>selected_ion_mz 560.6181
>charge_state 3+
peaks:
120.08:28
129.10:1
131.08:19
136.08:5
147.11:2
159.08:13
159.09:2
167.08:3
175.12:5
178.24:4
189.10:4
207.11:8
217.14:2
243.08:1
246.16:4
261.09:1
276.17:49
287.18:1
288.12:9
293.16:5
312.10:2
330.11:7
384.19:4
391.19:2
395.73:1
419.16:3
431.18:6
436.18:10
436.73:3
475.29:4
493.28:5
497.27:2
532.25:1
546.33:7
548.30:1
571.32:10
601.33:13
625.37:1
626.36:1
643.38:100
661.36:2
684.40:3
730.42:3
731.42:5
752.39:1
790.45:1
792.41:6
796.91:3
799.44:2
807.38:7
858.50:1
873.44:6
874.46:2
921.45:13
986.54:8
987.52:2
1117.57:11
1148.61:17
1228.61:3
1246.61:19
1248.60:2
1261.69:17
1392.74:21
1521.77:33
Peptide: SAEMLYLRDPLN[Deamidated]TR
Conf.: about even
Not ruled out: SAEMLYIRDPLN[Deamidated]TR [about even]
The I/L forms fit the peaks equally well.
Annotation, taking the likeliest candidate: y1 at 175.12, y2 at 276.17, y3 at 391.19, y5 at 601.33, y7++ at 436.73, y8++ at 493.28, y9 at 1148.61, y10 at 1261.69, y11 at 1392.74, y12 at 1521.77, y13++ at 796.91, b2 at 159.08, b3 at 288.12, b4 at 419.16, b5 at 532.25, y12-H2O++ at 752.39, a2 at 131.08, internal-EM-H2O at 243.08, internal-EM at 261.09, imm(Y) at 136.08

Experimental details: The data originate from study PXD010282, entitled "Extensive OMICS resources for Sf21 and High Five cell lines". Species in the dataset: Spodoptera frugiperda and Trichoplusia ni. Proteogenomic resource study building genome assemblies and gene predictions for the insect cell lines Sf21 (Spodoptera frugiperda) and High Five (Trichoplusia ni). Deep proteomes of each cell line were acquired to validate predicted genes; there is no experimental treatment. Conditions of this sample: strain: High Five; material: cells; extract: tryptic peptides, high pH reversed-phase prefractionated; method: MaxQuant Andromeda peak list, HCD FTMS. The protease here was trypsin. Multiply charged fragments may be listed at their singly charged m/z, since the data were charge-deconvoluted.